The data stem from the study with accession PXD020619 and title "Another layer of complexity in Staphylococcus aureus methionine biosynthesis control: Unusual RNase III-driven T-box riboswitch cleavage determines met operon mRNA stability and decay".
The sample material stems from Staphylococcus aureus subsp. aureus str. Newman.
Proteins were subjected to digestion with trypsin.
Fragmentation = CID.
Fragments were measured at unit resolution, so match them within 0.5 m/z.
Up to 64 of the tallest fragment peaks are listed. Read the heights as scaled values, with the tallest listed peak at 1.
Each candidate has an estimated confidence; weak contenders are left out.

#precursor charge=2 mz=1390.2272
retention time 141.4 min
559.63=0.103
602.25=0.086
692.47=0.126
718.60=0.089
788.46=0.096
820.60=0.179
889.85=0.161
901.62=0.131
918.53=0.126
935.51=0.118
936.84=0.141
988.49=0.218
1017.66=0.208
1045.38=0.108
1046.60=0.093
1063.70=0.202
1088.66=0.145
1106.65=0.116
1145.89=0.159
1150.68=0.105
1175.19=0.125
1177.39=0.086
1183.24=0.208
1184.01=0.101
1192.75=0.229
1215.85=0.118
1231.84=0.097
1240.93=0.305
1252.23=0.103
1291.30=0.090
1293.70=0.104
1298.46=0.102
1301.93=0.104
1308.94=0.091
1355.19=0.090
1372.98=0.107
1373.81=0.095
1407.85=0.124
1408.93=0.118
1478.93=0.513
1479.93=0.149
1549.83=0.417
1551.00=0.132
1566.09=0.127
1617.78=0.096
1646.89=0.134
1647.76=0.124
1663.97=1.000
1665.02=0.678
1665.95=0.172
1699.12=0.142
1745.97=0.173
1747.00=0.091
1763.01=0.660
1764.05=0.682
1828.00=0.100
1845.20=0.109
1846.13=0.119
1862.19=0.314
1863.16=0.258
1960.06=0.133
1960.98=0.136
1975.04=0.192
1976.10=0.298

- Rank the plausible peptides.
  LADDNYLLVVNAANTEKDFNWILK
Estimated probability: 0.90
Runners-up: n/a

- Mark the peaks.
  * 1663.97 = y14+
* 1764.05 = y15+ iso1
* 1665.02 = y14+ iso1
* 1763.01 = y15+
* 1478.93 = y12+
* 1549.83 = y13+
* 1862.19 = y16+
* 1240.93 = y21++
* 1863.16 = y16+ iso1
* 1192.75 = y9+
* 1183.24 = y20++
* 1017.66 = b9+
* 1063.70 = y8+
* 1975.04 = y17+
* 820.60 = y6+
* 1745.97 = y15-NH3+
* 1479.93 = y12+ iso1
* 1088.66 = a10+
* 1960.98 = b18+ iso1
* 1646.89 = y14-NH3+
* 1960.06 = b18+
* 1551.00 = y13+ iso1
* 901.62 = b8-NH3+
* 692.47 = b6+
* 918.53 = b8+
* 1407.85 = y11+
* 1647.76 = y14-NH3+ iso1
* 935.51 = y7+
* 1408.93 = y11+ iso1
* 1301.93 = b12+
* 1293.70 = y10+
* 1298.46 = y22++
* 1828.00 = b17-NH3+
* 788.46 = b7-NH3+
* 1747.00 = y15-NH3+ iso1

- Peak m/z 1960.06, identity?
  m/z 1960.06 represents b18+, namely the first 18 residues (LADDNYLLVVNAANTEKD), charge 1+.

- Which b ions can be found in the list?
  b6, b8, b9, b12 and b18.

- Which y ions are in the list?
  y6, y7, y8, y9, y10, y11, y12, y13, y14, y15, y16, y17, y20, y21 and y22.